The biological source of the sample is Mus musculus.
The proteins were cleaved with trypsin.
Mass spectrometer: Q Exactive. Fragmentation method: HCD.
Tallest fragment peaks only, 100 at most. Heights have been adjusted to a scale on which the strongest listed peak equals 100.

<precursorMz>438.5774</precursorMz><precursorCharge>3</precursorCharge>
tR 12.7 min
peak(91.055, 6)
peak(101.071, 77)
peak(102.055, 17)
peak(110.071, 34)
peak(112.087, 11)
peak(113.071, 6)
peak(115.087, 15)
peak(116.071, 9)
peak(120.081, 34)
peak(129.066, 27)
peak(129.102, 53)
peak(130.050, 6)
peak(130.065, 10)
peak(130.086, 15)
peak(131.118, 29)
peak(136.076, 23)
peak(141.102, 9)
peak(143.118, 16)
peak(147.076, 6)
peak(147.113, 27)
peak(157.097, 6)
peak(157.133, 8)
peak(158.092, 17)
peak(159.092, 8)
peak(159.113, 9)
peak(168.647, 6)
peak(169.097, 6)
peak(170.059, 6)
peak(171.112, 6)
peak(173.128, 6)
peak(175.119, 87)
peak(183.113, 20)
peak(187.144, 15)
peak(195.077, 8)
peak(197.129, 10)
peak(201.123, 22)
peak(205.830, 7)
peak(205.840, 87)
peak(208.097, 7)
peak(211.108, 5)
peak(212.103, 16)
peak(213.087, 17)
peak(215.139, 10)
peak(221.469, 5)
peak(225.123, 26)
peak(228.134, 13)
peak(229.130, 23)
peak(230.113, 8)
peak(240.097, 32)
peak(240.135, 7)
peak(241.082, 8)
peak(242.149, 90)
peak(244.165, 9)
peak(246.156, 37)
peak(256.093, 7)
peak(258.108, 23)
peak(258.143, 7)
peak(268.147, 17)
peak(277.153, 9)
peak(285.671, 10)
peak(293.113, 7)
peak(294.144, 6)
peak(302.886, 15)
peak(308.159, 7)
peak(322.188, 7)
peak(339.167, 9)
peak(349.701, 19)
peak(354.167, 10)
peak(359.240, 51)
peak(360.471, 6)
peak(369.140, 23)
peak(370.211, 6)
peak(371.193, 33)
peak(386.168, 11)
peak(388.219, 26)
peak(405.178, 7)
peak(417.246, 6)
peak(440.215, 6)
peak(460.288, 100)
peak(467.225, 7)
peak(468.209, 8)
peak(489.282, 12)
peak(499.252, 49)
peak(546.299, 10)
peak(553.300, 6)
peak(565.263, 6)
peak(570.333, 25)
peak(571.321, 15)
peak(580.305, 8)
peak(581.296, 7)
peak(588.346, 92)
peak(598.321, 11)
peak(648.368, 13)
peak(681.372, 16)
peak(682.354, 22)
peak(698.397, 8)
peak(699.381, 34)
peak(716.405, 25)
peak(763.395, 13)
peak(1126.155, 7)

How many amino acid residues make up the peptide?
The peptide is 11 residues long.

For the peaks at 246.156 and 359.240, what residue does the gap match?
Gap 113.084: leucine or isoleucine (L/I), residue mass 113.084.

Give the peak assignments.
175.119  y1 +R
246.156  y2 +A
359.240  y3 +L
460.288  y4 +T
588.346  y5 +Q
716.405  y6 +Q
242.149  b2 +IQ
371.193  b3 +E
499.252  b4 +Q
598.321  b5 +V
158.092  y1-NH3
229.130  y2-NH3
570.333  y5-H2O
571.321  y5-NH3
285.671  y5-H2O^2
698.397  y6-H2O
699.381  y6-NH3
349.701  y6-H2O^2
225.123  b2-NH3
354.167  b3-NH3
580.305  b5-H2O
581.296  b5-NH3
187.144  internal TL-CO
197.129  internal TL-H2O
212.103  internal QT-H2O
215.139  internal TL
228.134  internal QV
230.113  internal QT
240.097  internal QE-H2O
258.108  internal QE
386.168  internal QEQ
101.071  imm Q
102.055  imm E
112.087  imm R-NH3

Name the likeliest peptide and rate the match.
IQEQVQQTLAR (0.99)